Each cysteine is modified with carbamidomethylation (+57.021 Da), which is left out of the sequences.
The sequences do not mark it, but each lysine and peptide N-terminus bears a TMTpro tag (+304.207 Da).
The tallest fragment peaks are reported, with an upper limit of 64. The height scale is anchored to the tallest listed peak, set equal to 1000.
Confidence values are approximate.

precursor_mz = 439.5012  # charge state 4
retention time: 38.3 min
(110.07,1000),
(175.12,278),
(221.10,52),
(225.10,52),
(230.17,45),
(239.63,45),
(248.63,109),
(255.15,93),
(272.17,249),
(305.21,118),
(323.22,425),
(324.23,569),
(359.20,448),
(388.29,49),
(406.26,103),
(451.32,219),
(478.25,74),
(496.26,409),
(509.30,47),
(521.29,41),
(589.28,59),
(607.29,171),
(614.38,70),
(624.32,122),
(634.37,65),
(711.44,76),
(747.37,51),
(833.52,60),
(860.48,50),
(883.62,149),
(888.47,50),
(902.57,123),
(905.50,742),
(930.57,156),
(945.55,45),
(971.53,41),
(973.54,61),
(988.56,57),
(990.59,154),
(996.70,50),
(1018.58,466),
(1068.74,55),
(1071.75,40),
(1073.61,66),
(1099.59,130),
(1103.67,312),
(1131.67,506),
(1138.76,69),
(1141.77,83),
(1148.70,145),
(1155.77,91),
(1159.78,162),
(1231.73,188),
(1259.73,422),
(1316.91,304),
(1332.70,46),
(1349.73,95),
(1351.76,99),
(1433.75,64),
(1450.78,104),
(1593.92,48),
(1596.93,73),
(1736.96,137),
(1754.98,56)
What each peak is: 175.12: y1+ +R; 272.17: y2+ +P; 359.20: y3+ +S; 496.26: y4+ +H; 248.63: y4++; 624.32: y5+ +Q; 1349.73: y11+; 406.26: b1+ +T; 634.37: b3+ +LD; 905.50: b5+ +RD; 1018.58: b6+ +L; 1131.67: b7+ +L; 1259.73: b8+ +Q; 255.15: y2-NH3+; 478.25: y4-H2O+; 239.63: y4-H2O++; 607.29: y5-NH3+; 1332.70: y11-NH3+; 888.47: b5-NH3+; 990.59: a6+; 1103.67: a7+; 1231.73: a8+; 1754.98: prec+; 225.10: int. HS; 110.07: immonium H; 305.21: tag ion
Call: TLDRDLLQHSPR
Est. probability: 99%
Could also be: nothing close
Formula: C69[13C]7H128N22[15N]2O23
Theoretical neutral mass: 1753.9760 Da
Explained intensity: 60%
From protein: RCG29987 (Lrtm2, A6IL81)
Location: 130-141
Species: Rattus norvegicus
Neutral mass: 1753.976 Da

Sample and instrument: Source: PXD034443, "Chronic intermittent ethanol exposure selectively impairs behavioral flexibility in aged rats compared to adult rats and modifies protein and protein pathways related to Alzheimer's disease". The sample analysed here came from Rattus norvegicus. The sample: material: hippocampus; time: aged (70 weeks old at start); tmt mix: ethanol gavage and water gavage rats; fraction: 24. The digestion used trypsin. Acquisition instrument: Q Exactive HF.